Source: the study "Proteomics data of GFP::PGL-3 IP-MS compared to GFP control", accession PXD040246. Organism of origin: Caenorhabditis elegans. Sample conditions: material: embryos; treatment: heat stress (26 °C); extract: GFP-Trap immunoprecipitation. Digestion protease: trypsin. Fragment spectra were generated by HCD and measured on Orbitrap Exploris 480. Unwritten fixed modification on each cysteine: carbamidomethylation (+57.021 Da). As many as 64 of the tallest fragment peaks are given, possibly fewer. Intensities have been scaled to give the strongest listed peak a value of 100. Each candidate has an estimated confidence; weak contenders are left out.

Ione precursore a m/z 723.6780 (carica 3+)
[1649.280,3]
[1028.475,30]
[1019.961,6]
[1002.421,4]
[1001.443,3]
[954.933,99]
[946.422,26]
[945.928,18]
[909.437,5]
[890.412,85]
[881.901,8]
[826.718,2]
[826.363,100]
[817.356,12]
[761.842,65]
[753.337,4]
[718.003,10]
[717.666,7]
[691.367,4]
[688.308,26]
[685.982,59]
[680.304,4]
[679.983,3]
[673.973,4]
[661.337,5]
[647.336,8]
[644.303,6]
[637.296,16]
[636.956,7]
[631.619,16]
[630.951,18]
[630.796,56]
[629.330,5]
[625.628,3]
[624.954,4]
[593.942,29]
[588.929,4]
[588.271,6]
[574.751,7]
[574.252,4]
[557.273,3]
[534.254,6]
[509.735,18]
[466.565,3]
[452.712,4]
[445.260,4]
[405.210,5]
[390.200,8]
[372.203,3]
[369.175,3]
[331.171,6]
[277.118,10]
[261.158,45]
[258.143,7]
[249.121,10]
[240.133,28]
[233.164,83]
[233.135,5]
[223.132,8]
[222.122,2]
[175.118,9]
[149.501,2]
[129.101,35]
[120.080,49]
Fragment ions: 826.363 -> y13++ | 954.933 -> y15++ | 890.412 -> y14++ | 233.164 -> a2 | 761.842 -> y12++ | 685.982 -> y16+++ | 630.796 -> y10++ | 120.080 -> immonium F | 261.158 -> b2 | 1028.475 -> y16++ | 593.942 -> y14+++ | 240.133 -> EK-H2O internal | 946.422 -> y15-NH3++ | 688.308 -> y11++ | 945.928 -> y15-H2O++ | 509.735 -> y8++ | 817.356 -> y13-H2O++ | 718.003 -> precursor-NH3+++ | 277.118 -> FE internal | 249.121 -> FE-CO internal | 175.118 -> y1 | 390.200 -> b3 | 881.901 -> y14-NH3++ | 223.132 -> y3++ | 647.336 -> b5 | 636.956 -> y15+++ | 717.666 -> precursor-H2O+++ | 258.143 -> EK internal | 331.171 -> y5++ | 1019.961 -> y16-NH3++ | 644.303 -> y5-NH3 | 534.254 -> FEKE internal | 405.210 -> FEK internal | 629.330 -> b5-H2O | 661.337 -> y5 | 909.437 -> b7 | 445.260 -> y3 | 753.337 -> y12-NH3++ | 452.712 -> y7++ | 574.252 -> y9++ | 557.273 -> y4-NH3
ID: IFEKEFDLENNESENRR
Posterior probability: 99%
Calculated mass: 2168.0134 Da
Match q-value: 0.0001
Observed mass: 2168.012 Da
Stretches of unproven order: N11-E12, S13-E14, N15-R16